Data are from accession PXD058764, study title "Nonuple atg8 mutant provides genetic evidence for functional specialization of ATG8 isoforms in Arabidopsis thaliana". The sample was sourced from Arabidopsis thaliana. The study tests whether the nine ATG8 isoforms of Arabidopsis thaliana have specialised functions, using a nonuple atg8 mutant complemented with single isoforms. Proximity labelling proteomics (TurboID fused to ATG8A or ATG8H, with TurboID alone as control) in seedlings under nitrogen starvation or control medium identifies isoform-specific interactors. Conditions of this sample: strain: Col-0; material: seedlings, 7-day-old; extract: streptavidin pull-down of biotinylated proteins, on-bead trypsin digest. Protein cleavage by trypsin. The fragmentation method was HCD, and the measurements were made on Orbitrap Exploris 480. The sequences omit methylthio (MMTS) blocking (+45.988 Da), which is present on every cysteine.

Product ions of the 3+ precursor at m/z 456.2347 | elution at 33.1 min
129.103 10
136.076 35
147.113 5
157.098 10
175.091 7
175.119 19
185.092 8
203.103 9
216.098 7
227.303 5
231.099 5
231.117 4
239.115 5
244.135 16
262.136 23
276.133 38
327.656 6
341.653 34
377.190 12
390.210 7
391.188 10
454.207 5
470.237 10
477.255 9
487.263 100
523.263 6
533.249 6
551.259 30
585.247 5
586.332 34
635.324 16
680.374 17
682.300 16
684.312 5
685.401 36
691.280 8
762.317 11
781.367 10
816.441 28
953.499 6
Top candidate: PSQTHMVVPSQR (firm)
Precursor mass error: -0.0 ppm; Explained intensity: 74%; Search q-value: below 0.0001; Protein: Trifunctional UDP-glucose 4,6-dehydratase/UDP-4-keto-6-deoxy-D-glucose 3,5-epimerase/UDP-4-keto-L-rhamnose-reductase RHM1 (RHM1, Q9SYM5); Residues whose order the peaks leave open: Q3-T4, S10-Q11
Annotation:
175.119,y1
390.210,y3
487.263,y4
244.135,y4++
586.332,y5
685.401,y6
816.441,y7
953.499,y8
477.255,y8++
635.324,y11++
185.092,b2
551.259,b5
276.133,b5++
682.300,b6
341.653,b6++
781.367,b7
391.188,b7++
470.237,y4-NH3
533.249,b5-H2O
157.098,a2
523.263,a5
216.098,int. SQ
231.117,int. MV
239.115,int. TH
454.207,int. SQTH